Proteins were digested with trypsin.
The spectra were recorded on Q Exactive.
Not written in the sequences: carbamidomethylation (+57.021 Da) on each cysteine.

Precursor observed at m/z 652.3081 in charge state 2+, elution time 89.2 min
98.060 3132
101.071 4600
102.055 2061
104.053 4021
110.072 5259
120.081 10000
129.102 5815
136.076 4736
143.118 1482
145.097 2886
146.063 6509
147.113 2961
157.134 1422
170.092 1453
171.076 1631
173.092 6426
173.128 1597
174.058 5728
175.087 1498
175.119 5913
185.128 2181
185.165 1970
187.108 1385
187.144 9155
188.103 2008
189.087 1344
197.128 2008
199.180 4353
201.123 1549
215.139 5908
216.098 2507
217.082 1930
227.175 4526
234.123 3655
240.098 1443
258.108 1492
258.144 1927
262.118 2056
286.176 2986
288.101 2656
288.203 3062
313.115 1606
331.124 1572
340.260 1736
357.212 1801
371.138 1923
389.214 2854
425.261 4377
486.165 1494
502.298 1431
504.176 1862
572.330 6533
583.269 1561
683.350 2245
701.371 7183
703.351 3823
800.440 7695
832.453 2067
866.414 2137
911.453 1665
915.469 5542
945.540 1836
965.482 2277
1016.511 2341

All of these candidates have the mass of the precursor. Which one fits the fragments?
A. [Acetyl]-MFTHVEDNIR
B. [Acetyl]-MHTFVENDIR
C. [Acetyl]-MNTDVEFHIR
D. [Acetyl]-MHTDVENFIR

C, that is, [Acetyl]-MNTDVEFHIR. Count of matched b and y ions: 3 for A, 3 for B, 11 for C and 4 for D.

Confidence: 99%
Explained peaks: 102.055 = immonium E; 104.053 = immonium M; 110.072 = immonium H; 120.081 = immonium F; 146.063 = a1; 174.058 = b1; 175.119 = y1; 188.103 = internal NT-CO; 189.087 = internal TD-CO; 216.098 = internal NT; 217.082 = internal TD; 288.101 = b2; 288.203 = y2; 313.115 = internal NTD-H2O; 331.124 = internal NTD; 371.138 = b3-H2O; 425.261 = y3; 486.165 = b4-H2O; 504.176 = b4; 572.330 = y4; 701.371 = y5; 800.440 = y6; 915.469 = y7; 1016.511 = y8